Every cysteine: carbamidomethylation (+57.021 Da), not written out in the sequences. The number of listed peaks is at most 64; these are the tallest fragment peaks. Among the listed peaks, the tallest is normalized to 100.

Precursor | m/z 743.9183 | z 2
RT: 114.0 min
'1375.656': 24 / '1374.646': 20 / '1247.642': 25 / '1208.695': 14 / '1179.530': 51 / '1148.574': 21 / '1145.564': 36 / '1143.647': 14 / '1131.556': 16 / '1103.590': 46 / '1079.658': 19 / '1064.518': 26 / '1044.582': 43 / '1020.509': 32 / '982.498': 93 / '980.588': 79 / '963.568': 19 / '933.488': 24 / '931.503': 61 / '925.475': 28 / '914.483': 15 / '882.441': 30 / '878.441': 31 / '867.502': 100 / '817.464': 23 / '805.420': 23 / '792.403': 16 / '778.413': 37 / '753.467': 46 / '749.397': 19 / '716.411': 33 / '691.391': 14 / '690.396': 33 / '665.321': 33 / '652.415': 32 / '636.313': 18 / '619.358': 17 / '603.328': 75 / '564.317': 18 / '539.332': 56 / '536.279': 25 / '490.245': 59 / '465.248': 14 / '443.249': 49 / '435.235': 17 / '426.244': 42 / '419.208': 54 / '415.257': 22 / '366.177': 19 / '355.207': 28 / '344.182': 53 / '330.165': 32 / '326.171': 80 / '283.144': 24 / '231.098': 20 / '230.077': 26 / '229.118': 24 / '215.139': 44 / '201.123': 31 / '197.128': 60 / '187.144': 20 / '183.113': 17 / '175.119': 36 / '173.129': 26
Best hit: LTEVLNTIIAPM[Oxidation]R
Assignment confidence: 0.99
Mods: oxidation on M12; Elemental formula: C65H115N17O20S; Monoisotopic mass: 1485.8225 Da; Precursor error: -0.3 ppm; Intensity explained: 54%; Bonds covered: 10 of 12; Source protein: Tryptophan--tRNA ligase (B9G79_15805, A0A1Z3NBT5); Position in protein: 276-288; Neutral mass: 1485.822 Da
Peak annotations:
175.119  y1
419.208  y3
490.245  y4
603.328  y5
716.411  y6
817.464  y7
931.503  y8
1044.582  y9
1143.647  y10
215.139  b2
344.182  b3
443.249  b4
355.207  y3-CH4SO
426.244  y4-CH4SO
539.332  y5-CH4SO
652.415  y6-CH4SO
753.467  y7-CH4SO
867.502  y8-CH4SO
914.483  y8-NH3
980.588  y9-CH4SO
1079.658  y10-CH4SO
1208.695  y11-CH4SO
197.128  b2-H2O
326.171  b3-H2O
187.144  a2
415.257  a4
330.165  internal TEV
Another precursor seems to contribute: IDHVVFGNVVQSGADAAYLPR/3 at m/z 743.39, with b2 229.118, b3 366.177, b4 465.248, b5 564.317, y5 619.358, y6 690.396, y7 805.420, b8 882.441, y10 1020.509, y11 1148.574, y12 1247.642

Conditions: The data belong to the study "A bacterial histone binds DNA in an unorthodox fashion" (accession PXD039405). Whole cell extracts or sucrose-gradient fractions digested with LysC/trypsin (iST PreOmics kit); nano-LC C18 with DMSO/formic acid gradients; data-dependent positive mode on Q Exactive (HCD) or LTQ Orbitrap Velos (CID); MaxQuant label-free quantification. Recorded for this sample: organism: Bdellovibrio bacteriovorus; material: cells; extract: whole cell extract; method: Q Exactive, HCD, 120 min gradient. The proteins underwent trypsin digestion. The peptide ions were fragmented by HCD.